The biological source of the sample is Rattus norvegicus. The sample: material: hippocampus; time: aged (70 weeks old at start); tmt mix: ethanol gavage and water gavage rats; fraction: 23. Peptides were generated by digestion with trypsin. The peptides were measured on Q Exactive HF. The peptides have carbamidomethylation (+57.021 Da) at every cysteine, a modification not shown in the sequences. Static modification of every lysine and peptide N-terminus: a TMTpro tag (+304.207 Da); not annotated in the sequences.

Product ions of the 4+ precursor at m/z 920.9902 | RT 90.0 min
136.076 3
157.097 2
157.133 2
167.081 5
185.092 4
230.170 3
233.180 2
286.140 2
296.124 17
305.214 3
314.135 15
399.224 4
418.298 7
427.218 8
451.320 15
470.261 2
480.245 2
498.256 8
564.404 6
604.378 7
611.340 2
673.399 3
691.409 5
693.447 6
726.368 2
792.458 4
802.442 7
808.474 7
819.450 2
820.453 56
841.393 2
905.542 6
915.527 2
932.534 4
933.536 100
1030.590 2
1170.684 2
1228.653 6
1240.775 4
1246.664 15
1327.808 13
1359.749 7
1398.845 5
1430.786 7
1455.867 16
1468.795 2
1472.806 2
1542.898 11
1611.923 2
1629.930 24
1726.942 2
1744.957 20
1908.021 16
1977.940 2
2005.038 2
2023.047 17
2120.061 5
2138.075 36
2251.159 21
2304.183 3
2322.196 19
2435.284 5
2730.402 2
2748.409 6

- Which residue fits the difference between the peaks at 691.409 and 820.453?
  The residue matching the gap of 129.044 is glutamate (E), residue mass 129.043.

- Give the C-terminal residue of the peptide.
  Lysine [K].

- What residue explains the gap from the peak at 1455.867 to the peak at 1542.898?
  The interval measures 87.031 and matches serine (S), residue mass 87.032.

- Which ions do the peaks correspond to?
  {"y1 +K": 451.32, "y2 +I": 564.40, "y3 +E": 693.45, "y4 +D": 808.47, "y5 +K": 1240.78, "y6 +S": 1327.81, "y7 +A": 1398.85, "y8 +G": 1455.87, "y9 +S": 1542.90, "y10 +S": 1629.93, "y11 +D": 1744.96, "y12 +Y": 1908.02, "y13 +D": 2023.05, "y14 +D": 2138.08, "y15 +I": 2251.16, "y16 +A": 2322.20, "y17 +I": 2435.28, "y20 +PSE": 2748.41, "b1 +L": 418.30, "b2 +W": 604.38, "b3 +S": 691.41, "b4 +E": 820.45, "b5 +I": 933.54, "b6 +P": 1030.59, "b8 +SE": 1246.66, "b9 +I": 1359.75, "b10 +A": 1430.79, "y10-18": 1611.92, "y11-18": 1726.94, "y13-18": 2005.04, "y14-18": 2120.06, "y16-18": 2304.18, "y20-18": 2730.40, "b3-18": 673.40, "b4-18": 802.44, "b5-18": 915.53, "b8-18": 1228.65, "a4": 792.46, "a5": 905.54, "PS-28 internal": 157.10, "PS-18 internal": 167.08, "PS internal": 185.09, "PSE-18 internal": 296.12, "PSE internal": 314.14, "SEIP internal": 427.22, "PSEIA internal": 498.26, "PSEIAI internal": 611.34, "Imm-Y": 136.08, "whole tag": 305.21}

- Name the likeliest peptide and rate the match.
  LWSEIPSEIAIDDYDSSGASKDEIK
Match probability: 99%

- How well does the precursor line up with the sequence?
  The calculated value is m/z 920.9895, and the resulting error is +0.7 ppm.

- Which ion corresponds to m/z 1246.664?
  Assignment for m/z 1246.664: b8, i.e. the first 8 residues (LWSEIPSE), charge 1+.